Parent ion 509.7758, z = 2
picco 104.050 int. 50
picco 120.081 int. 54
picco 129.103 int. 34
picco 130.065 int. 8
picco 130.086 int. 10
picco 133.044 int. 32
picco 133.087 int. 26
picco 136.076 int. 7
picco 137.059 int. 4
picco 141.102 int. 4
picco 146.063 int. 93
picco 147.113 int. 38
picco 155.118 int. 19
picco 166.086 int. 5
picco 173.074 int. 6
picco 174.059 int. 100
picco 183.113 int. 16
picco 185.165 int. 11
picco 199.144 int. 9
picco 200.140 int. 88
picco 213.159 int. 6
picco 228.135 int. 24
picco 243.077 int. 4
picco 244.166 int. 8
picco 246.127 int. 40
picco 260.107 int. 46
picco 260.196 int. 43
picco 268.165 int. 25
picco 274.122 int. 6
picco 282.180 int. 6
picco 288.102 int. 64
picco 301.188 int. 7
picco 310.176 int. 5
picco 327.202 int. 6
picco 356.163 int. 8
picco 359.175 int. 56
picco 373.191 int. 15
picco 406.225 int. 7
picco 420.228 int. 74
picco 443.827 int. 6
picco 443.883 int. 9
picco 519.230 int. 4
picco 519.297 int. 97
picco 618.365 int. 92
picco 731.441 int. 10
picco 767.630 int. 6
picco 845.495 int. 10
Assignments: 147.113 y1, 260.196 y2, 420.228 y3, 519.297 y4, 618.365 y5, 845.495 y7, 174.059 b1, 288.102 b2, 129.103 y1-H2O, 130.086 y1-NH3, 146.063 a1, 260.107 a2, 373.191 a3, 185.165 internal IV-CO, 199.144 internal VV, 200.140 internal NI-CO, 213.159 internal IV, 228.135 internal NI, 246.127 internal C(cam)I-CO, 274.122 internal C(cam)I, 327.202 internal NIV, 359.175 internal VVC(cam), 133.044 immonium C(cam)
Top candidate: (ac)-MNIVVC(cam)IK (99%)
Mass error: +1.9 ppm
Share of listed intensity explained: 76%
Bond coverage: 7 of 7
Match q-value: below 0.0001
Protein: Electron transfer flavoprotein subunit beta (etfB, A0A0B7GYW9)
Location: 1-8

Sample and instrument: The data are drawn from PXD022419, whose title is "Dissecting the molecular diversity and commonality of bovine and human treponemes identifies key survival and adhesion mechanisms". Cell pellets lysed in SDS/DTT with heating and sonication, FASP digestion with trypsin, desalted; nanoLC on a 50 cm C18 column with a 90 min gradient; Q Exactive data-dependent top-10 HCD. Experimental condition: material: cell pellet. Digestion enzyme: trypsin. Analysis was carried out on Q Exactive.